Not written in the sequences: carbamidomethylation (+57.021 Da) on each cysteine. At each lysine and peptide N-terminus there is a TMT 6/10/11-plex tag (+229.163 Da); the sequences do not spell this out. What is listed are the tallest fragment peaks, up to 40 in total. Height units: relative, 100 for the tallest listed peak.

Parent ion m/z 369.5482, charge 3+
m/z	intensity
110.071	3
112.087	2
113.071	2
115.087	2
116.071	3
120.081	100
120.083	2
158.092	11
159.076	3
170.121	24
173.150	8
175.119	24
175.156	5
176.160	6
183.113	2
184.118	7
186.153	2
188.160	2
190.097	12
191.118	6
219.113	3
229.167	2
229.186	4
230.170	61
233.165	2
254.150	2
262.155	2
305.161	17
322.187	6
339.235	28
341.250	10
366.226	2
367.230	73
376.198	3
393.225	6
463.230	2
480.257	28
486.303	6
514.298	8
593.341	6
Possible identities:
  HFLSAFR [confident, 99%]
Calculated mass: 1105.6236 Da; Intensity explained: 81%; Cleavages seen: 6 of 6
Explained peaks:
F immonium 120.081
b1 367.230
cleaved tag 230.170
y4 480.257
a1 339.235
y1 175.119
y2-NH3 305.161
y1-NH3 158.092
b2 514.298
b1²⁺ 184.118
int(AF-CO) 191.118
y3 393.225
a2 486.303
y5 593.341
y2 322.187
int(SA) 159.076
y3-NH3 376.198
H immonium 110.071
int(AF) 219.113
y4-NH3 463.230
R-NH3 immonium 112.087

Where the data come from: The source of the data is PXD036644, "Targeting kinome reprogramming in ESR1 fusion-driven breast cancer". The study covers Homo sapiens and Mus musculus. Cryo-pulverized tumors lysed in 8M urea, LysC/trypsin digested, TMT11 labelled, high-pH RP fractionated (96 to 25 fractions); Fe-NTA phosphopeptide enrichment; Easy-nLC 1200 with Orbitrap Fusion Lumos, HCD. Digestion: trypsin. Fragmentation type: HCD.